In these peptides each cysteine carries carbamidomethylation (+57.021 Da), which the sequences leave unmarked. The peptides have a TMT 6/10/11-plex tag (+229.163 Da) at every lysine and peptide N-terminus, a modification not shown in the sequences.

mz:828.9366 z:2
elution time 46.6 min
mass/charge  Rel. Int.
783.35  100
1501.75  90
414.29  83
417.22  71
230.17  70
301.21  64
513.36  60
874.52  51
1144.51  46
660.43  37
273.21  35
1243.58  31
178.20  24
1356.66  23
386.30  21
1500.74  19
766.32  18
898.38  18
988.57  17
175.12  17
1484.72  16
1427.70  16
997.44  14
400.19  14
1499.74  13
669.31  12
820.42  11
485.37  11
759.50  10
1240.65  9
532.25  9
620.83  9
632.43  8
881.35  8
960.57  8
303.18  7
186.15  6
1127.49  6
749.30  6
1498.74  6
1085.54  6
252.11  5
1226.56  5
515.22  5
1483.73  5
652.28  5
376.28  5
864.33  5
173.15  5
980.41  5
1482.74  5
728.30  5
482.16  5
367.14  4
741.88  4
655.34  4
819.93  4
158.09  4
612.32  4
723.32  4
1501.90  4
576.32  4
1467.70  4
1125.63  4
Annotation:
158.09 → y1-NH3
175.12 → y1
230.17 → cleaved tag
252.11 → NH internal
273.21 → a1
301.21 → b1
303.18 → y2
367.14 → DNH internal
386.30 → a2
400.19 → y3-NH3
414.29 → b2
417.22 → y3
482.16 → DNHD internal
485.37 → a3
513.36 → b3
515.22 → y4-NH3
532.25 → y4
612.32 → b9-NH3++
620.83 → b9++
632.43 → a4
652.28 → y5-NH3
660.43 → b4
669.31 → y5
741.88 → b11++
759.50 → b5
766.32 → y6-NH3
783.35 → y6
819.93 → parent-H2O++
820.42 → parent-NH3++
874.52 → b6
881.35 → y7-NH3
898.38 → y7
960.57 → a7
980.41 → y8-NH3
988.57 → b7
997.44 → y8
1125.63 → b8
1127.49 → y9-NH3
1144.51 → y9
1226.56 → y10-NH3
1240.65 → b9
1243.58 → y10
1356.66 → y11
Interpretation: ALVFVDNHDNQR
Confidence: confident, 99%
PTMs: only the fixed ones
Chemical formula: C69[13C]4H114N21[15N]O22
Precursor mass error: +0.2 ppm
Share of listed intensity explained: 79%
Backbone bonds with an ion: 11 of 11
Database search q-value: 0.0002

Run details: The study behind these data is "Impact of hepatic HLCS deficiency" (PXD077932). Sample from Mus musculus. Sample details: run type: fraction series; material: liver; genotype: Hlcs floxed; time: 24 h fasted; tmt mix: eGFP-injected control and iCre-injected Hlcs liver knockout; fraction: 4. The peptides result from digestion with trypsin. Spectra from Orbitrap Fusion Lumos, fragmentation method HCD.